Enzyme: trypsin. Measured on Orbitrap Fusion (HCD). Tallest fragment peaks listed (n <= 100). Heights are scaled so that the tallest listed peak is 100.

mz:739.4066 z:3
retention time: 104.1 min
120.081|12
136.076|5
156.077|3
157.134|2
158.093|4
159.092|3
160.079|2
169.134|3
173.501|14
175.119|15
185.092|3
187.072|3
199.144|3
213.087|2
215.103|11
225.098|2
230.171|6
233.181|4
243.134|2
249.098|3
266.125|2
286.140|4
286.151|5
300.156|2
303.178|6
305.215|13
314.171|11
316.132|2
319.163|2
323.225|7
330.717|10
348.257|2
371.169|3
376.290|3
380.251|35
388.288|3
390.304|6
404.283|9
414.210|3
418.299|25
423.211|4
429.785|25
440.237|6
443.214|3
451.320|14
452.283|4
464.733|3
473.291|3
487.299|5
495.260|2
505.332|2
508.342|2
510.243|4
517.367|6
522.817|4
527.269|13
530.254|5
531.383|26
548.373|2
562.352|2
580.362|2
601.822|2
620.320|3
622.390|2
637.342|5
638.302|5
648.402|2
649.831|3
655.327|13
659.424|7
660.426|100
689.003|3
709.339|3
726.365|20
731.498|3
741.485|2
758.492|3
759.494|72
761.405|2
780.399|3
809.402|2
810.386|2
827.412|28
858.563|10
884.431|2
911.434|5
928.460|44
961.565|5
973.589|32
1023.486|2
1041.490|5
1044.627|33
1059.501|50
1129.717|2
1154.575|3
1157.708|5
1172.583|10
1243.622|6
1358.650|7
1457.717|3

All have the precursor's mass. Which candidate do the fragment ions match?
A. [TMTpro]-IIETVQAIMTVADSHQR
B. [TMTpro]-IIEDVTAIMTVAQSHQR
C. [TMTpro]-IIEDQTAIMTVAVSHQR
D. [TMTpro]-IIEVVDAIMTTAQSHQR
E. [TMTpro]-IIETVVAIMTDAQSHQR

Answer: D

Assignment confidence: 0.99
Matched peaks: y1+ 175.119, y2+ 303.178, y3+ 440.237, y4+ 527.269, y5+ 655.327, y6+ 726.365, y7+ 827.412, y7++ 414.210, y8+ 928.460, y8++ 464.733, y9+ 1059.501, y9++ 530.254, y10+ 1172.583, y11+ 1243.622, y12+ 1358.650, y13+ 1457.717, b1+ 418.299, b2+ 531.383, b3+ 660.426, b4+ 759.494, b5+ 858.563, b6+ 973.589, b7+ 1044.627, b8+ 1157.708, y1-NH3+ 158.093, y2-NH3+ 286.151, y3-NH3+ 423.211, y4-NH3+ 510.243, y5-NH3+ 638.302, y5-H2O++ 319.163, y6-NH3+ 709.339, y7-H2O+ 809.402, y7-NH3+ 810.386, y8-NH3+ 911.434, y9-H2O+ 1041.490, y10-H2O+ 1154.575, b4-H2O+ 741.485, a1+ 390.304, a4+ 731.498, a8+ 1129.717, internal-DA 187.072, internal-VV 199.144, internal-VD 215.103, internal-SH 225.098, internal-IE 243.134, internal-HQ 266.125, internal-VDA 286.140, internal-DAI 300.156, internal-VVD 314.171, internal-EVVD 443.214, cleaved tag 305.215